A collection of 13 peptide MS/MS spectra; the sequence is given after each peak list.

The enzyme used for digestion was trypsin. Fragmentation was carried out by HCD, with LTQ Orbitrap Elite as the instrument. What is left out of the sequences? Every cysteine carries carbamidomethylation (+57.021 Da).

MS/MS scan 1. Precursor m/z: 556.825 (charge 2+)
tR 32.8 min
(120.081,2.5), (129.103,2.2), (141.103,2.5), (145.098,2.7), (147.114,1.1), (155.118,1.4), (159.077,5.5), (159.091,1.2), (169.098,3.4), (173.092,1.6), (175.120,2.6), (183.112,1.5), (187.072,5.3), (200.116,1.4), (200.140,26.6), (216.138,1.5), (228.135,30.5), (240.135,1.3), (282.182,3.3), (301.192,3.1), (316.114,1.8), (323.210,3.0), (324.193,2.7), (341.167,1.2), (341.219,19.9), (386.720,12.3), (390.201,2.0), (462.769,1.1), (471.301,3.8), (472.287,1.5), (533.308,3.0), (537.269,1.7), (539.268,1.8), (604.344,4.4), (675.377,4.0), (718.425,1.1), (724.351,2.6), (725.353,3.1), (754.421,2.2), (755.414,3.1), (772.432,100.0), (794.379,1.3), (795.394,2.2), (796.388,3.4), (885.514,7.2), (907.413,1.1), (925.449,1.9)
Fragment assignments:
175.120 → y1
533.308 → y5
604.344 → y6
675.377 → y7
772.432 → y8
386.720 → y8²⁺
885.514 → y9
228.135 → b2
341.219 → b3
754.421 → y8-H2O
755.414 → y8-NH3
323.210 → b3-H2O
324.193 → b3-NH3
200.140 → a2
141.103 → internal PA-CO
159.077 → internal GT
169.098 → internal PA
240.135 → internal PAA
282.182 → internal IPA
Match: NLIPAAGTLSR (99%)

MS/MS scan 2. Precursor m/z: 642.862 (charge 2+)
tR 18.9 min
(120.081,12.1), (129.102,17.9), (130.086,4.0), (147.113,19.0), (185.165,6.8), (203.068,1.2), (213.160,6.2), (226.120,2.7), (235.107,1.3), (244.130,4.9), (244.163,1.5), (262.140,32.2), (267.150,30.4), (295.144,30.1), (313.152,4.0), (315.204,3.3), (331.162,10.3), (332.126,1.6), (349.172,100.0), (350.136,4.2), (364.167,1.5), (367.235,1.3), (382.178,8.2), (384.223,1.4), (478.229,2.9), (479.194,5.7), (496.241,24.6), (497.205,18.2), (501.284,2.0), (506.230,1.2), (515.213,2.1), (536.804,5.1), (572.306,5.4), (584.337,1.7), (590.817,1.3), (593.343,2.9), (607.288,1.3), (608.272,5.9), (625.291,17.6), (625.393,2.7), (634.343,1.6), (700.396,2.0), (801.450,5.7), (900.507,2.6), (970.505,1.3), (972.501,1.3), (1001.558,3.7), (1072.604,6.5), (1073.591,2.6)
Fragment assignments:
147.113 → y1
315.204 → y3
972.501 → y9
970.505 → b9
129.102 → y1-H2O
130.086 → y1-NH3
634.343 → precursor-NH3²⁺
Match: KAIDVSEQVPAK (90%)

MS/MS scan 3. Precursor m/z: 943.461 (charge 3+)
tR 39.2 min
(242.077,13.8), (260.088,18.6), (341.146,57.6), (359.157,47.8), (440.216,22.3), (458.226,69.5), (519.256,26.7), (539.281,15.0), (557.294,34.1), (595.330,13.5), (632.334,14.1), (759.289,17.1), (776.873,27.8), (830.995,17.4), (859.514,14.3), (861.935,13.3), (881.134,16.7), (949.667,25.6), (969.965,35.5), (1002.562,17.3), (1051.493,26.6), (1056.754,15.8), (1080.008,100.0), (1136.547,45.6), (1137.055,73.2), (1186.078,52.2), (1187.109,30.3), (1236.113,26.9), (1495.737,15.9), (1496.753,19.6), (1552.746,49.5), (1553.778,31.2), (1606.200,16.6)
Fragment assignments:
519.256 → y4
632.334 → y5
1552.746 → y13
776.873 → y13²⁺
861.935 → y15²⁺
969.965 → y17²⁺
1051.493 → y18²⁺
1080.008 → y19²⁺
1136.547 → y20²⁺
1186.078 → y21²⁺
260.088 → b3
359.157 → b4
458.226 → b5
557.294 → b6
242.077 → b3-H2O
341.146 → b4-H2O
440.216 → b5-H2O
539.281 → b6-H2O
1137.055 → y20²⁺ M+1
Match: DGSVVVLGYTDAVGSDQYNQKLSEQR (90%)

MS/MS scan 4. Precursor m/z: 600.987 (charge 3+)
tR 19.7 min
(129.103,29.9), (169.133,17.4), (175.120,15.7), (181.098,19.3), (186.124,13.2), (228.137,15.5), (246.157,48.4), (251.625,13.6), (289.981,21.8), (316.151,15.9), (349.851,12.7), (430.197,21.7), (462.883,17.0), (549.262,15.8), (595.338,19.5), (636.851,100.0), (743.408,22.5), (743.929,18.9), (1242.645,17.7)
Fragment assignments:
175.120 → y1
246.157 → y2
181.098 → y3²⁺
549.262 → y5
636.851 → y12²⁺
743.408 → y14²⁺
316.151 → b3
430.197 → b4
186.124 → internal GK
228.137 → internal LN
Match: SDLNVPVKDGKVTSDAR (90%)

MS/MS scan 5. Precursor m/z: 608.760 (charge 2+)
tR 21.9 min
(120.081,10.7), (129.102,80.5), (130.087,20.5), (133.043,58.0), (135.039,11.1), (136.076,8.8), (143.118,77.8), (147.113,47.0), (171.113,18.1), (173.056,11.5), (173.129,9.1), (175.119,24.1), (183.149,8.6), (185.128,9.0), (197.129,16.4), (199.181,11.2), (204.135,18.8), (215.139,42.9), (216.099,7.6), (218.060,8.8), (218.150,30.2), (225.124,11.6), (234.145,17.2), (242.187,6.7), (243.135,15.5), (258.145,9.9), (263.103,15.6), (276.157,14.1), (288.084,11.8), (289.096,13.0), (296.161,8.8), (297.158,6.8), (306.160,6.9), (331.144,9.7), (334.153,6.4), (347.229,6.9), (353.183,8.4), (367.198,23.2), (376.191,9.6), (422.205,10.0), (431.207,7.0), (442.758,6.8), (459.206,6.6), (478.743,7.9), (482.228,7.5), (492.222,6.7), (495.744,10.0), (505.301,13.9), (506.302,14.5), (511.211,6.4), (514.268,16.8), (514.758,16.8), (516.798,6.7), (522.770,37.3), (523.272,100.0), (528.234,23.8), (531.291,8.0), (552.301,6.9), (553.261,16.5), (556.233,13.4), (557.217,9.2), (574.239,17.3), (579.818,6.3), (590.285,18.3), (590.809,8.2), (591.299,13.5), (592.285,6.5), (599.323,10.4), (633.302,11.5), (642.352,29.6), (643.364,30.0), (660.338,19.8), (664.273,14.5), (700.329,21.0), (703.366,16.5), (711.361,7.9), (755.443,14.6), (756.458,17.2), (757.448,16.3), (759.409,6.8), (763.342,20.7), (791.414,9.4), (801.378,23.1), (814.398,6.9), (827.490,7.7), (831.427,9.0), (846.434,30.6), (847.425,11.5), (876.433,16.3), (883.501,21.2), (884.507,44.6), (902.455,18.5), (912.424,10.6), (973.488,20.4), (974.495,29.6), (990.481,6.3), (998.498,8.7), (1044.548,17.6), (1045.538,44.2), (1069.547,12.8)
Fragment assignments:
147.113 → y1
204.135 → y2
367.198 → y3
482.228 → y4
553.261 → y5
700.329 → y6
801.378 → y7
173.056 → b2
288.084 → b3
129.102 → y1-H2O
130.087 → y1-NH3
120.081 → Imm-F
136.076 → Imm-Y
Match: DGDQTFADYGK (90%)

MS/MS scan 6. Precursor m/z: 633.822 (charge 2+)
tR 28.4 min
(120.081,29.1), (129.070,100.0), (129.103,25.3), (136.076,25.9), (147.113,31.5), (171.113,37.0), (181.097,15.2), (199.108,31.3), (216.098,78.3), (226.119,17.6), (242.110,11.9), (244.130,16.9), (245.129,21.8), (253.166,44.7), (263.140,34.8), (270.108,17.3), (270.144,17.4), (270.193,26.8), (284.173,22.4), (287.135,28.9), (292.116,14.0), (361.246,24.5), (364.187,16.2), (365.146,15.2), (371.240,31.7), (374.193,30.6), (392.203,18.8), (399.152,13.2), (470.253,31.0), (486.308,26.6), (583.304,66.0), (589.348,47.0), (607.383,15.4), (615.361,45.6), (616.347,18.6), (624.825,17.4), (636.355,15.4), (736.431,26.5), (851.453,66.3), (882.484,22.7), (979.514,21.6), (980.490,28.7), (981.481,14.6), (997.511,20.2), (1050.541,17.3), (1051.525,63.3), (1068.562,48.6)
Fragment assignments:
147.113 → y1
284.173 → y2
470.253 → y3
882.484 → y7
997.511 → y8
1068.562 → y9
583.304 → y10²⁺
199.108 → b2
270.144 → b3
129.103 → y1-H2O
979.514 → y8-H2O
980.490 → y8-NH3
1050.541 → y9-H2O
1051.525 → y9-NH3
181.097 → b2-H2O
171.113 → a2
624.825 → precursor-H2O²⁺
Match: TPADGEILWHK (90%)

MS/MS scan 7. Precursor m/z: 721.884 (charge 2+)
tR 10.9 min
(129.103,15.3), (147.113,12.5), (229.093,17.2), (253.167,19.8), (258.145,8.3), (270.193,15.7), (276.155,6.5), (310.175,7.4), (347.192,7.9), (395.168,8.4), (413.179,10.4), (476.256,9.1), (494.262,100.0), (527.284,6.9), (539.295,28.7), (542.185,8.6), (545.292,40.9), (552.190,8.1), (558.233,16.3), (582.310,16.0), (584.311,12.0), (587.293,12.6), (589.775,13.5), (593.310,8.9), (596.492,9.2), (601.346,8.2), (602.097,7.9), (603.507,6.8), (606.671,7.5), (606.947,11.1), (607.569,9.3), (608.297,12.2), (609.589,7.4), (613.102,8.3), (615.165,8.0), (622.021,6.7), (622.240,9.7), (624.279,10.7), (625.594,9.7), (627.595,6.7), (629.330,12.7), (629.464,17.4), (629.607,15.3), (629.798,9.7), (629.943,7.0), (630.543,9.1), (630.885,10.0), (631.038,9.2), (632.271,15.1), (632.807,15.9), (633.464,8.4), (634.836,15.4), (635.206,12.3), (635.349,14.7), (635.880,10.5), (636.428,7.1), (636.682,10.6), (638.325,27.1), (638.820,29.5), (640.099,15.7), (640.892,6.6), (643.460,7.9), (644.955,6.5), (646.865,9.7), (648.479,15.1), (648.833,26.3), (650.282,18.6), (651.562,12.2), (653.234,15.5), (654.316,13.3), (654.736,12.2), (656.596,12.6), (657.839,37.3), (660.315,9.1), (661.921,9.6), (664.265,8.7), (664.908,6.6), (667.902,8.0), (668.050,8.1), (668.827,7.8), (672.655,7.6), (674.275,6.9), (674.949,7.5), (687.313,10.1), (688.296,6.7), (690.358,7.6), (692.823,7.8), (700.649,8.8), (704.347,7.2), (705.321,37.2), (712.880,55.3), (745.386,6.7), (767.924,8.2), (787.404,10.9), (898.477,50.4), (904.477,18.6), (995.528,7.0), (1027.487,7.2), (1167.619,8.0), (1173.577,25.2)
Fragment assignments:
147.113 → y1
276.155 → y2
347.192 → y3
545.292 → y5
904.477 → y9
1173.577 → y12
587.293 → y12²⁺
270.193 → b2
539.295 → b5
898.477 → b9
995.528 → b10
1167.619 → b12
584.311 → b12²⁺
648.833 → b13²⁺
129.103 → y1-H2O
258.145 → y2-H2O
527.284 → y5-H2O
253.167 → b2-NH3
712.880 → precursor-H2O²⁺
Match: IRPGDSSGKPTAEK (99%)

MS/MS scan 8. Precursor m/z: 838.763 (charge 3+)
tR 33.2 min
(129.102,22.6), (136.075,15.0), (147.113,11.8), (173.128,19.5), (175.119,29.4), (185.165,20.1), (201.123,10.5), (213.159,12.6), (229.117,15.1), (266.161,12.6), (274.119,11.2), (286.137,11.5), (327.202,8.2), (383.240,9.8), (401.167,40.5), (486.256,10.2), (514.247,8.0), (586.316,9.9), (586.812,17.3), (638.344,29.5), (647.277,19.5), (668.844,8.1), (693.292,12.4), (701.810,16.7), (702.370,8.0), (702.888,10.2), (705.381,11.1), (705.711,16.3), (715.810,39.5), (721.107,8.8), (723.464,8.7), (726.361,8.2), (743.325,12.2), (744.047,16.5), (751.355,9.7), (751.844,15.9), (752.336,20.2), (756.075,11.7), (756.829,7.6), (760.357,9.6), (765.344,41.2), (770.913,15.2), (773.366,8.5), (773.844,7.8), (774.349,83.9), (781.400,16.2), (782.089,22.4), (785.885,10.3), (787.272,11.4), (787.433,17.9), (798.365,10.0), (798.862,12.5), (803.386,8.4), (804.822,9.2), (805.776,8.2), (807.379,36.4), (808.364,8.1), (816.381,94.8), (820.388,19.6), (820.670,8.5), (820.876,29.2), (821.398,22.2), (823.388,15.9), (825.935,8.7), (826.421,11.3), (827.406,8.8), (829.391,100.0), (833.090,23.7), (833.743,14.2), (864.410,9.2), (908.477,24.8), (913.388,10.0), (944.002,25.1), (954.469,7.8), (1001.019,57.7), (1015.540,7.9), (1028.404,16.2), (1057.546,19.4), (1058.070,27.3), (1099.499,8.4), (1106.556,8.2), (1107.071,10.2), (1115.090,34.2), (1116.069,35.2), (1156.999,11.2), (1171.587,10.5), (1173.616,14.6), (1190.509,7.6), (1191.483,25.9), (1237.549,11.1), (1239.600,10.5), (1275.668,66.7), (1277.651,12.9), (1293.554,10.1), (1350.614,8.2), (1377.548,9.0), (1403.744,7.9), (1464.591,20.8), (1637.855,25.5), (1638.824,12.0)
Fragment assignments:
175.119 → y1
787.433 → y6
1015.540 → y8
1275.668 → y10
638.344 → y10²⁺
1403.744 → y11
770.913 → y12²⁺
908.477 → y14²⁺
944.002 → y15²⁺
1001.019 → y16²⁺
1057.546 → y17²⁺
1115.090 → y18²⁺
286.137 → b3
401.167 → b4
514.247 → b5
1239.600 → b11
668.844 → b12²⁺
864.410 → b15²⁺
825.935 → y13-H2O²⁺
826.421 → y13-NH3²⁺
1106.556 → y18-NH3²⁺
486.256 → a5
833.090 → precursor-NH3³⁺
136.075 → Imm-Y
Match: GDIDLNAFQHKPYLDQQIKDR (99%)

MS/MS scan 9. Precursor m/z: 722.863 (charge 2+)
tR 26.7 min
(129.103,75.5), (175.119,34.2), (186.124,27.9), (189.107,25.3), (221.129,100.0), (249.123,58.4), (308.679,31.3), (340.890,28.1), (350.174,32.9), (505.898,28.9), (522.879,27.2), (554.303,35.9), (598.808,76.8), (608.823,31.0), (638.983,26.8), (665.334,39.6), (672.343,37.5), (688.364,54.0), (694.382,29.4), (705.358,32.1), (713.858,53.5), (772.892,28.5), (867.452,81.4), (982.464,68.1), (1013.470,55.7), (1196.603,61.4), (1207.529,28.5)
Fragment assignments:
175.119 → y1
554.303 → y4
867.452 → y7
982.464 → y8
1196.603 → y10
598.808 → y10²⁺
672.343 → y11²⁺
249.123 → b2
350.174 → b3
665.334 → y5-NH3
221.129 → a2
713.858 → precursor-H2O²⁺
Match: TFTLDGQQHELR (99%)

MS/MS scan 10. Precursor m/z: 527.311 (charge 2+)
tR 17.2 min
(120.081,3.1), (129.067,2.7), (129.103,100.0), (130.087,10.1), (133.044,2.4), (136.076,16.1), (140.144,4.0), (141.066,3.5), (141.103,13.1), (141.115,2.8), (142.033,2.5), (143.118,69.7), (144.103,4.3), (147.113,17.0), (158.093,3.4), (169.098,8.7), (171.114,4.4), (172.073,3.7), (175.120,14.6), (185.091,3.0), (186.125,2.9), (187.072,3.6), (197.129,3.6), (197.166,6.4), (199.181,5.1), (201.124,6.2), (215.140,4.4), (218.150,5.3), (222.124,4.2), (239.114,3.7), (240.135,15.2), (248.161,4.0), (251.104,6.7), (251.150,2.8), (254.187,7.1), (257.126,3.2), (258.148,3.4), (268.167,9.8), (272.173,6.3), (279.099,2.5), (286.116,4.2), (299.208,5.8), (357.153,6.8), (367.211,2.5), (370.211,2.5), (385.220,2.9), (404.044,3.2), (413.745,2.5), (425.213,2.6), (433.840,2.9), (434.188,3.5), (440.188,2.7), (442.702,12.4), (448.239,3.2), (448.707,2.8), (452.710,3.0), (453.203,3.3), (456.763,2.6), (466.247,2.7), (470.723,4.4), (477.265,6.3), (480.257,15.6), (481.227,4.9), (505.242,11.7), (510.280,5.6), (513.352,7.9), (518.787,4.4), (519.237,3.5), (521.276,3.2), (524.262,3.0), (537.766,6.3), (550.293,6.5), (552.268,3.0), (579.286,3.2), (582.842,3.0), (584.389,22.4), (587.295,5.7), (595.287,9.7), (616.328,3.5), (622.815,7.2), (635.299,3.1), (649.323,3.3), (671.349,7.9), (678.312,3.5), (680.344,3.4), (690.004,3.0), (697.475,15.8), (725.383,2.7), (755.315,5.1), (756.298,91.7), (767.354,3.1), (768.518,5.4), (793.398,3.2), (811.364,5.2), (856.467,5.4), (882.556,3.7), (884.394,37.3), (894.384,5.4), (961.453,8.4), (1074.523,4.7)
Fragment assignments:
175.120 → y1
272.173 → y2
513.352 → y4
584.389 → y5
697.475 → y6
768.518 → y7
882.556 → y8
172.073 → b2
286.116 → b3
357.153 → b4
158.093 → y1-NH3
Match: GNNALAIKPR (90%)

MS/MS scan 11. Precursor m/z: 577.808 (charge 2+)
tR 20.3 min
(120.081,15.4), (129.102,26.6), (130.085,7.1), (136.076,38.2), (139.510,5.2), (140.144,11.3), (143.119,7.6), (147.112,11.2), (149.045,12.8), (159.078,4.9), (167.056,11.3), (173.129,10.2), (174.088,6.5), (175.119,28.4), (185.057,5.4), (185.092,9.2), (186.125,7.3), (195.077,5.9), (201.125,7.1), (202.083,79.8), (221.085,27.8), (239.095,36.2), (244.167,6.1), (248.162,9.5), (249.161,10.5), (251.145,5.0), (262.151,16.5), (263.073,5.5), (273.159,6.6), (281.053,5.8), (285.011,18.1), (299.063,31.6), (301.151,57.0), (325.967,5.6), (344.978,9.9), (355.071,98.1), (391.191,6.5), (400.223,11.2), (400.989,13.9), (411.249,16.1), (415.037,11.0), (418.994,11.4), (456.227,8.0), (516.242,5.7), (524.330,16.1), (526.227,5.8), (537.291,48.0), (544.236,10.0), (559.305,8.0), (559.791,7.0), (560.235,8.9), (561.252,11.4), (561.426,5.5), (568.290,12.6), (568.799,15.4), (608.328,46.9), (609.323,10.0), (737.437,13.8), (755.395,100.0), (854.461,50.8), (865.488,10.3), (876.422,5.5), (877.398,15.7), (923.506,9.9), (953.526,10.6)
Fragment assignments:
175.119 → y1
537.291 → y5
608.328 → y6
755.395 → y7
854.461 → y8
953.526 → y9
202.083 → b2
301.151 → b3
400.223 → b4
185.057 → b2-NH3
174.088 → a2
273.159 → a3
568.799 → precursor-H2O²⁺
120.081 → Imm-F
Match: SNVVFAPAHGR (99%)

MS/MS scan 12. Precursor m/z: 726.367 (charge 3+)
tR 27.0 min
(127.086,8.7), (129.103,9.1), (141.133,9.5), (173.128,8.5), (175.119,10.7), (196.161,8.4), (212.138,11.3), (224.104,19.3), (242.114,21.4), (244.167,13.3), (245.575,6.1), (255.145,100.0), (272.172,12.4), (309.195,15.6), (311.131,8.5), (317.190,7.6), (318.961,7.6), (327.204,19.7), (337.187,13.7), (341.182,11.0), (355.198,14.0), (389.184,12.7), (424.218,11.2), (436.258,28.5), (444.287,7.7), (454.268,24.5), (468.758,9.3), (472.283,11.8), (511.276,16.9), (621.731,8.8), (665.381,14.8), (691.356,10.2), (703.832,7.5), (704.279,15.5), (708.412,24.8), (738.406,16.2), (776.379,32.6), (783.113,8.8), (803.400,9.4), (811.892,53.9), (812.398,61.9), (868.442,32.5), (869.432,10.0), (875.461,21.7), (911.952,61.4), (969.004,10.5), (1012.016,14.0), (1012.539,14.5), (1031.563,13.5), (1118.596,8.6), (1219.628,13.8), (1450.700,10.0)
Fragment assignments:
175.119 → y1
317.190 → y3
511.276 → y5
738.406 → y7
875.461 → y8
1031.563 → y10
1118.596 → y11
1219.628 → y12
1450.700 → y14
776.379 → y15²⁺
811.892 → y16²⁺
868.442 → y17²⁺
911.952 → y18²⁺
1012.016 → y20²⁺
242.114 → b3
355.198 → b4
224.104 → b3-H2O
337.187 → b4-H2O
424.218 → b5-H2O
127.086 → a2
327.204 → a4
812.398 → y16²⁺ M+1
Match: GPSISIATACTSGVHNIGHAAR (99%)

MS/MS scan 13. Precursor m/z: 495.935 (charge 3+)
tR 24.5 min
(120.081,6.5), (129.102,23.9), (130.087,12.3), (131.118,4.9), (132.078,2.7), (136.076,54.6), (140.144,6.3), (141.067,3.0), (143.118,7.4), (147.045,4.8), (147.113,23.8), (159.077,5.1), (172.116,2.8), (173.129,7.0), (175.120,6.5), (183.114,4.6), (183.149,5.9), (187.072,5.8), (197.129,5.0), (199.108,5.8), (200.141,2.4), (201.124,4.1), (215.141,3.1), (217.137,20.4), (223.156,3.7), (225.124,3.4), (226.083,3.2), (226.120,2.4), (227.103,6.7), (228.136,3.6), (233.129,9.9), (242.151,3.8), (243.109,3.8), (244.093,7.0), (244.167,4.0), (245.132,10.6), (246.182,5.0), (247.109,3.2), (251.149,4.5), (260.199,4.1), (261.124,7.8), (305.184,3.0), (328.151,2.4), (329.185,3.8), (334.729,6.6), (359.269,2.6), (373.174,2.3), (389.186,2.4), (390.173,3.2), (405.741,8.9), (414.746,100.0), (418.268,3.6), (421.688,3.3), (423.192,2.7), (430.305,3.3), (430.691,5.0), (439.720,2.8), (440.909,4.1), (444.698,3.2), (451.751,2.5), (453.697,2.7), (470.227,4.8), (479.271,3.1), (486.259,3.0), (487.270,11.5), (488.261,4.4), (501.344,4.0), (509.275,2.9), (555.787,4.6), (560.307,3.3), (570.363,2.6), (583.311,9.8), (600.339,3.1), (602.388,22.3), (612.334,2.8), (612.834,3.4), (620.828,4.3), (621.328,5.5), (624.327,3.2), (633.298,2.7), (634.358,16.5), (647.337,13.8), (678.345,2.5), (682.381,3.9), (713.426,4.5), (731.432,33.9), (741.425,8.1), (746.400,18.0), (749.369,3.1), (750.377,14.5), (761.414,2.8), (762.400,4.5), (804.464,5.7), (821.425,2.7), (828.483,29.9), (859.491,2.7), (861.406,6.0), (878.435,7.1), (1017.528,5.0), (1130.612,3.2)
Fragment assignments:
147.113 → y1
260.199 → y2
430.305 → y4
451.751 → y8²⁺
1017.528 → y9
1130.612 → y10
228.136 → b2
129.102 → y1-H2O
130.087 → y1-NH3
621.328 → y11-NH3²⁺
678.345 → y12-NH3²⁺
200.141 → a2
Match: INQLDDDNKLGLK (90%)